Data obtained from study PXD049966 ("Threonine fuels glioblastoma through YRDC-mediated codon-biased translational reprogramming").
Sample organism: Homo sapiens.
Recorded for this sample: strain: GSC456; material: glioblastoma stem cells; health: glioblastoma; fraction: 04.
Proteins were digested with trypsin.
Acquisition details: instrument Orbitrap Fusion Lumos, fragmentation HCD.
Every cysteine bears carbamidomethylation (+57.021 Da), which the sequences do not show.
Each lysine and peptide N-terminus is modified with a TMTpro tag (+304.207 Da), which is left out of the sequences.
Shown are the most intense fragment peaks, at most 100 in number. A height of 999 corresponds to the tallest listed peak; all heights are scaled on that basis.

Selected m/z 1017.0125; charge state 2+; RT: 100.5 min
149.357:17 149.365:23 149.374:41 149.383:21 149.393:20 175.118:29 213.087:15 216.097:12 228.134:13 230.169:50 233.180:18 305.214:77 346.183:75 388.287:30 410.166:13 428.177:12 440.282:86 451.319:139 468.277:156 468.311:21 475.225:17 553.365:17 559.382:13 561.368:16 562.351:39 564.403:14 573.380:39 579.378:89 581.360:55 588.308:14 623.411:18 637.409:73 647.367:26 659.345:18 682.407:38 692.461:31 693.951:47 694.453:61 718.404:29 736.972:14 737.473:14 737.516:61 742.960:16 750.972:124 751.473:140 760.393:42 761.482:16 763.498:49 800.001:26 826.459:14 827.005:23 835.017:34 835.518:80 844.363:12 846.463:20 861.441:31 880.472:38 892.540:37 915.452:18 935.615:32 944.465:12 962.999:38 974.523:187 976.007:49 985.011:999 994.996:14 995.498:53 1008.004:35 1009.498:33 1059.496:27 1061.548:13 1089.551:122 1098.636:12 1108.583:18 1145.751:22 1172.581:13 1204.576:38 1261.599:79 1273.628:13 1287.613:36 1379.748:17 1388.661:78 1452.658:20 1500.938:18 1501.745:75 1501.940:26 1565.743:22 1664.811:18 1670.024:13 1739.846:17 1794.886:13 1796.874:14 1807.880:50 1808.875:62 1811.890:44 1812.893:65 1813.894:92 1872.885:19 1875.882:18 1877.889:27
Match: YLTM(+15.99)DDLTTALEGNR [confident]
PTMs: oxidation on M4; Theoretical neutral mass: 2032.0108 Da; Precursor error: -0.2 ppm; Backbone bonds with an ion: 13 of 14; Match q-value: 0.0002; Protein: Branched-chain-amino-acid aminotransferase, cytosolic (BCAT1, P54687); Organism: Homo sapiens; Precursor neutral mass: 2032.010 Da; Order not shown by the fragments: G13-N14
Peak annotations:
- precursor-CH4SO++, 985.011
- y9, 974.523
- b1, 468.277
- y10, 1089.551
- a1, 440.282
- y13-CH4SO, 1388.661
- intact tag, 305.214
- y3, 346.183
- y14-CH4SO, 1501.745
- b2, 581.360
- b6-CH4SO, 995.498
- y7, 760.393
- y11, 1204.576
- b5-CH4SO, 880.472
- b3, 682.407
- y12-CH4SO, 1287.613
- precursor-H2O++, 1008.004
- y8, 861.441
- y1, 175.118
- b6, 1059.496
- y14, 1565.743
- y13, 1452.658
- b7-CH4SO, 1108.583
- y6, 659.345
- y4, 475.225
- a2, 553.365
- y5, 588.308
- b8, 1273.628
- b7, 1172.581
- b5, 944.465